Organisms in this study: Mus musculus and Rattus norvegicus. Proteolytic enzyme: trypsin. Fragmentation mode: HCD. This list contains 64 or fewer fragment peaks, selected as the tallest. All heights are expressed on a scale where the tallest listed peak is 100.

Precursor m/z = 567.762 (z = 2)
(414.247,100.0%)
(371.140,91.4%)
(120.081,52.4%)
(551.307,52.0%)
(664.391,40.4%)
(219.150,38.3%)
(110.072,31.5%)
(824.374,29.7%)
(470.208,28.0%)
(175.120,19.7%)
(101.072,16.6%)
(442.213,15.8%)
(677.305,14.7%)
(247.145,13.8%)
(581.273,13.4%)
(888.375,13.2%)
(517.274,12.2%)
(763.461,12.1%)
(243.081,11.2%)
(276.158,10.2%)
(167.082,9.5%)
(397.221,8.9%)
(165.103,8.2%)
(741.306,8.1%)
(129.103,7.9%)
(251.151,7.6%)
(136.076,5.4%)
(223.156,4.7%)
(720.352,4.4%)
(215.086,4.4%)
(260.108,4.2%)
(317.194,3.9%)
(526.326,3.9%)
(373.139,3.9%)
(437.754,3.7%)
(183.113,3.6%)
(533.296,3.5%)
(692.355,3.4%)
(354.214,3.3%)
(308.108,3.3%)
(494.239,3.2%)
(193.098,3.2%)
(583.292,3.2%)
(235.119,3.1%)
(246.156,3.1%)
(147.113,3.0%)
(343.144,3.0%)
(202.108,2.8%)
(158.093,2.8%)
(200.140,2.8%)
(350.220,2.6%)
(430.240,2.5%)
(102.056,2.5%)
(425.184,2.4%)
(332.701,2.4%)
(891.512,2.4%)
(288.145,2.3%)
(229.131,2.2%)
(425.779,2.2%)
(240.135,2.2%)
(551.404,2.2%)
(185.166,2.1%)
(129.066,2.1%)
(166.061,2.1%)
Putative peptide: FVFC[+57.0215]SATM[+15.9949]R
Certainty: 99%
Close rivals: none close
Theoretical neutral mass: 1133.4998 Da | Explained intensity: 29% | Bond coverage: 5 of 8 | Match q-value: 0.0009 | Stretches of unproven order: F1-V2, A6-M8
Assignments:
(414.247,100.0%) <none>
(371.140,91.4%) <none>
(120.081,52.4%) <imm F>
(551.307,52.0%) <none>
(664.391,40.4%) <none>
(219.150,38.3%) <a2>
(110.072,31.5%) <none>
(824.374,29.7%) <y7-CH4SO>
(470.208,28.0%) <none>
(175.120,19.7%) <y1>
(101.072,16.6%) <none>
(442.213,15.8%) <none>
(677.305,14.7%) <y6-CH4SO>
(247.145,13.8%) <b2>
(581.273,13.4%) <y5>
(888.375,13.2%) <y7>
(517.274,12.2%) <y5-CH4SO>
(763.461,12.1%) <none>
(243.081,11.2%) <none>
(276.158,10.2%) <none>
(167.082,9.5%) <none>
(397.221,8.9%) <none>
(165.103,8.2%) <none>
(741.306,8.1%) <y6>
(129.103,7.9%) <none>
(251.151,7.6%) <none>
(136.076,5.4%) <none>
(223.156,4.7%) <none>
(720.352,4.4%) <none>
(215.086,4.4%) <none>
(260.108,4.2%) <none>
(317.194,3.9%) <none>
(526.326,3.9%) <none>
(373.139,3.9%) <none>
(437.754,3.7%) <none>
(183.113,3.6%) <none>
(533.296,3.5%) <none>
(692.355,3.4%) <none>
(354.214,3.3%) <none>
(308.108,3.3%) <none>
(494.239,3.2%) <y4>
(193.098,3.2%) <none>
(583.292,3.2%) <none>
(235.119,3.1%) <none>
(246.156,3.1%) <none>
(147.113,3.0%) <none>
(343.144,3.0%) <none>
(202.108,2.8%) <none>
(158.093,2.8%) <y1-NH3>
(200.140,2.8%) <none>
(350.220,2.6%) <none>
(430.240,2.5%) <y4-CH4SO>
(102.056,2.5%) <none>
(425.184,2.4%) <none>
(332.701,2.4%) <none>
(891.512,2.4%) <none>
(288.145,2.3%) <none>
(229.131,2.2%) <none>
(425.779,2.2%) <none>
(240.135,2.2%) <none>
(551.404,2.2%) <none>
(185.166,2.1%) <none>
(129.066,2.1%) <none>
(166.061,2.1%) <none>